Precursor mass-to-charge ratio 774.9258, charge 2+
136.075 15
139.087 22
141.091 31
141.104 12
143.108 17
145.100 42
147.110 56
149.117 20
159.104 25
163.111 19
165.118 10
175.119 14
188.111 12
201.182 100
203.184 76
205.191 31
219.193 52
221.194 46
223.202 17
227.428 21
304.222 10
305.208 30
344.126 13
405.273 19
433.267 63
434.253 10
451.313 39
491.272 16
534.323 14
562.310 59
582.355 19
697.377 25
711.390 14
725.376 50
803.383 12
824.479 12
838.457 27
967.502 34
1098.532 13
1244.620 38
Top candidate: (+304.21)-QEYLEMK(+304.21) (prob. 0.99)
Modified residues: an iTRAQ 8-plex tag on the N-terminus and an iTRAQ 8-plex tag on K7; Molecular formula: C55[13C]14H113N15[15N]2O20S; Theoretical neutral mass: 1547.8479 Da; Precursor error: -7.0 ppm; Backbone bonds with an ion: 6 of 6; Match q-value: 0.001; Measured neutral mass: 1547.837 Da
What each peak is: 136.075: Y immonium; 305.208: tag ion; 405.273: a1+; 433.267: b1+; 451.313: y1+; 534.323: a2+; 562.310: b2+; 582.355: y2+; 697.377: a3+; 711.390: y3+; 725.376: b3+; 824.479: y4+; 838.457: b4+; 967.502: b5+; 1098.532: b6+

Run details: Source species: Capra hircus. The sample: strain: Anhui white goat; material: ovary; itraq mix: prepubertal and pubertal ovaries. enzyme=trypsin. The mass spectrometer used for acquisition was Q Exactive HF.